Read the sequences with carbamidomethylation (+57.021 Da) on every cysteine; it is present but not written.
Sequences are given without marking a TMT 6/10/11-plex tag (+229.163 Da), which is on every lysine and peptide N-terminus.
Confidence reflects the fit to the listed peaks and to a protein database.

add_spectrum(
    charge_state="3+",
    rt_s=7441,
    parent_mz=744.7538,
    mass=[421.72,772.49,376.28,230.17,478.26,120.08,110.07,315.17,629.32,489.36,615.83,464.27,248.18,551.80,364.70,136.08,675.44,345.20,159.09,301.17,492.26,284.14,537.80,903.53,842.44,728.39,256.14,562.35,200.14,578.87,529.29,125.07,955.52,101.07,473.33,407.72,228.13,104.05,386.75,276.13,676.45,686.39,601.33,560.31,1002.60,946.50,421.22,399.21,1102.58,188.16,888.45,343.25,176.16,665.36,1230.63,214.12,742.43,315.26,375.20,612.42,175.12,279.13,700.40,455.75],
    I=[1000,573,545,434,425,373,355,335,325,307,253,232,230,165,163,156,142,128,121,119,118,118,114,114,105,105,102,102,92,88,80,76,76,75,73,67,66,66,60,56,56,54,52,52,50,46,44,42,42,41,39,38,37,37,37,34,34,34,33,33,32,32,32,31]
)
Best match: DFHVNLFQVMPWLK
P(correct): 99%
Modified residues: only the fixed ones
Chemical formula: C102[13C]8H164N22[15N]2O23S
Calculated mass: 2231.2331 Da
Error: +2.9 ppm
Matched intensity: 80%
Bonds covered: 13 of 13
Species: Canis lupus
Residues the ladder does not order: none
Ions assigned: {"imm Q": 101.07, "imm M": 104.05, "imm H": 110.07, "imm F": 120.08, "imm W": 159.09, "int NL-CO": 200.14, "int VN": 214.12, "int NL": 228.13, "intact tag": 230.17, "int PW-CO": 256.14, "int FQ": 276.13, "int PW": 284.14, "b3++": 315.17, "b1": 345.20, "b4++": 364.70, "int NLF": 375.20, "y1": 376.28, "y4++": 386.75, "b5++": 421.72, "a2": 464.27, "b6++": 478.26, "y2": 489.36, "b2": 492.26, "b7++": 551.80, "a3": 601.33, "b8++": 615.83, "b3": 629.32, "b9++": 665.36, "y3": 675.44, "a4": 700.40, "b4": 728.39, "y4": 772.49, "b5": 842.44, "y5": 903.53, "b6": 955.52, "y6": 1002.60}

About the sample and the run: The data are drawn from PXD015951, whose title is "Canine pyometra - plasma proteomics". Sample: Canis lupus familiaris. Plasma proteome profiles of dogs with pyometra, a uterine inflammatory disease from secondary bacterial infection, were compared with clinically healthy dogs. Six healthy and six affected bitches were analysed with TMT sixplex labelling, with a pooled internal standard in each set. The protein sample was treated with trypsin for digestion. Analysis was carried out on Q Exactive Plus.